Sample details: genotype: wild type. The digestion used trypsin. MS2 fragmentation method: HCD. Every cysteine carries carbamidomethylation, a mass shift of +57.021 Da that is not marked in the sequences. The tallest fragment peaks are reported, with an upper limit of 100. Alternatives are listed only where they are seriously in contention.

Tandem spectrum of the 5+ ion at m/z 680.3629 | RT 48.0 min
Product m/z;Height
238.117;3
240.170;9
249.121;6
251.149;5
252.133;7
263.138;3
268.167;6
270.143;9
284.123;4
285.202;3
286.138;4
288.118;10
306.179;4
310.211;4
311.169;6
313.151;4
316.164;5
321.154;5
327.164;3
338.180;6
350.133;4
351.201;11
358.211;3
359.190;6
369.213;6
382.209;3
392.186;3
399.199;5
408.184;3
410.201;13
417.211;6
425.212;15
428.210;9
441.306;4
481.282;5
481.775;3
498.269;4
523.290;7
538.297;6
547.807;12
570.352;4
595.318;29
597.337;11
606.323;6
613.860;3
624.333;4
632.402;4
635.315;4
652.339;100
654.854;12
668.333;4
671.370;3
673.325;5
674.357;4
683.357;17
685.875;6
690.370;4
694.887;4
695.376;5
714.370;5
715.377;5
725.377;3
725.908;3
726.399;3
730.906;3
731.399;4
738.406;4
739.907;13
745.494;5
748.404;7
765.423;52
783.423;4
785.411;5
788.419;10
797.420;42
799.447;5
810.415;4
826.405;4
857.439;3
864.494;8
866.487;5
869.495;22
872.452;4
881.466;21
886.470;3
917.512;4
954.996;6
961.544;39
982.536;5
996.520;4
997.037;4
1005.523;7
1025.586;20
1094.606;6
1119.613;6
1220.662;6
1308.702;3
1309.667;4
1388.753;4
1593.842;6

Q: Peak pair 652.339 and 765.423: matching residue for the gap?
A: The peaks are 113.084 apart, matching leucine or isoleucine (L/I) with residue mass 113.084.

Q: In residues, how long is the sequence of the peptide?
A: It contains 32 residues.

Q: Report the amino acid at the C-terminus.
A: Arginine, written R.

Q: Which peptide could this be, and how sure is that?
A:
- KRPIHLSFDVDGLDPAFTPATGTPVLGGLSYR, high

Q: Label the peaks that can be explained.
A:
- 249.12: internal FT
- 251.15: internal IH
- 252.13: internal TPA-H2O
- 270.14: internal TPA
- 284.12: internal DPA
- 285.20: b2
- 286.14: internal DGL
- 310.21: internal PVL
- 316.16: internal PAF
- 321.15: y2-NH3
- 327.16: internal PATG
- 338.18: y2
- 350.13: internal SFD
- 408.18: y3-NH3
- 417.21: internal PAFT
- 425.21: y3
- 428.21: internal PATGT
- 481.28: y9 2+
- 481.78: b8-NH3 2+
- 523.29: y10-NH3 2+
- 538.30: y4
- 547.81: b9 2+
- 595.32: y5
- 597.34: b10 2+
- 632.40: b5
- 635.32: y6-NH3
- 652.34: y6
- 654.85: b11 2+
- 674.36: b12-H2O 2+
- 683.36: b12 2+
- 685.88: y14-H2O 2+
- 694.89: y14 2+
- 730.91: b13-H2O 2+
- 731.40: b13-NH3 2+
- 739.91: b13 2+
- 748.40: y7-NH3
- 765.42: y7
- 788.42: b14-H2O 2+
- 797.42: b14 2+
- 810.42: y16-NH3 2+
- 864.49: y8
- 872.45: b16-H2O 2+
- 881.47: b16 2+
- 955.00: b17 2+
- 961.54: y9
- 996.52: b18-H2O 2+
- 1005.52: b18 2+
- 1094.61: b9
- 1119.61: y11
- 1220.66: y12
- 1308.70: b11
- 1388.75: y14
- 1593.84: b14

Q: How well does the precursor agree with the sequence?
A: -1.4 ppm, based on a calculated m/z of 680.3639.